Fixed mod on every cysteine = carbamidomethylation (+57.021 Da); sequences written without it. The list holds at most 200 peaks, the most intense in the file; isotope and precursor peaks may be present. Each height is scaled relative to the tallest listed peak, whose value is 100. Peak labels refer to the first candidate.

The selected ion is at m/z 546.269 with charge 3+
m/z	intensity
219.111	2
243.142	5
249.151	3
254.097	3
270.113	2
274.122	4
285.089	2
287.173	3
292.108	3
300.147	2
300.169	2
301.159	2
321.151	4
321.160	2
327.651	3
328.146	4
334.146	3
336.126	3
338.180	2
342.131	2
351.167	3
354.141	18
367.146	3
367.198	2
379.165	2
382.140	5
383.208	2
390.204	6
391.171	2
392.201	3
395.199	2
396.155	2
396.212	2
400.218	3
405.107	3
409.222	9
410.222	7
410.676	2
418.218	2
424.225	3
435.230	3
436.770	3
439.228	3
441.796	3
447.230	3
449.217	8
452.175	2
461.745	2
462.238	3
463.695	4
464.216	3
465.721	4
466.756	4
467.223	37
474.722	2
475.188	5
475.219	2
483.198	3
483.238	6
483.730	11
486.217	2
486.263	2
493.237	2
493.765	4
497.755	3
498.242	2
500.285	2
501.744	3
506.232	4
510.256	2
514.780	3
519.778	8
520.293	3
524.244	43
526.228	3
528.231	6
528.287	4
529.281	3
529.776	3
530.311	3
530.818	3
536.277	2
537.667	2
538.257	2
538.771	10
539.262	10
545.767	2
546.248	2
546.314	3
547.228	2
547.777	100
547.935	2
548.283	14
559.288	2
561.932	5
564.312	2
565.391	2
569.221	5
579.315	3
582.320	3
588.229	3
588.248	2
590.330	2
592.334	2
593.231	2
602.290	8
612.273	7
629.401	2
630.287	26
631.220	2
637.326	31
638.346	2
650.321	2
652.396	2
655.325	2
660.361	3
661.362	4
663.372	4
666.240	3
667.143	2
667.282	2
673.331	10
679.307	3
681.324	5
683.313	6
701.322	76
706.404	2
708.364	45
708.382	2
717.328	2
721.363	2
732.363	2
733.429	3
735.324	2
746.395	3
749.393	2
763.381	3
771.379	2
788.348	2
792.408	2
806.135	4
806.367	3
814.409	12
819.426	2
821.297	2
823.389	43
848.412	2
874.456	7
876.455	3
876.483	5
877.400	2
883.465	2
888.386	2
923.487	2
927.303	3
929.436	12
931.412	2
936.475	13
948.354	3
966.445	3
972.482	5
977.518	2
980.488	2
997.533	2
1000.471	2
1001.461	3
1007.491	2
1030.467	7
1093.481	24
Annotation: 338.180 = y2 | 409.222 = y3 | 524.244 = y4 | 637.326 = y5 | 708.364 = y6 | 823.389 = y7 | 936.475 = y8 | 462.238 = y12³⁺ | 354.141 = b3 | 467.223 = b4 | 630.287 = b5 | 701.322 = b6 | 351.167 = b6²⁺ | 814.409 = b7 | 929.436 = b8 | 1000.471 = b9 | 650.321 = b12²⁺ | 321.151 = y2-NH3 | 506.232 = y4-H2O | 806.367 = y7-NH3 | 336.126 = b3-H2O | 449.217 = b4-H2O | 612.273 = b5-H2O | 683.313 = b6-H2O | 439.228 = a4 | 602.290 = a5 | 673.331 = a6 | 972.482 = a9
Proposed peptide: HDTIYALDALDAYR - confident, 99%
Modifications: none | Bonds covered: 11 of 13 | Taxon: Akkermansia muciniphila | Precursor neutral mass: 1635.785 Da | Order not shown by the fragments: H1-D2, Y13-R14

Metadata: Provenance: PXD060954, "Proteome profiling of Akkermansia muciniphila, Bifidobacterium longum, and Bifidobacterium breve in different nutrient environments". Organism of origin: Akkermansia muciniphila ATCC BAA-835. The study asks how glycans shape growth and protein expression of Akkermansia muciniphila, Bifidobacterium breve and Bifidobacterium longum in monoculture and pairwise co-culture. Cultures were grown anaerobically for 24 h in BHI base medium alone or with glucose + N-acetylglucosamine, mucin or arabinoxylan, with three biological replicates each, and analysed by label-free proteomics. Experimental condition: strain: ATCC BAA-835; treatment: monoculture; medium: BHI base medium; material: cell pellet; time: 24 h. Enzyme used for proteolysis: trypsin. Mass spectrometer used: timsTOF Pro.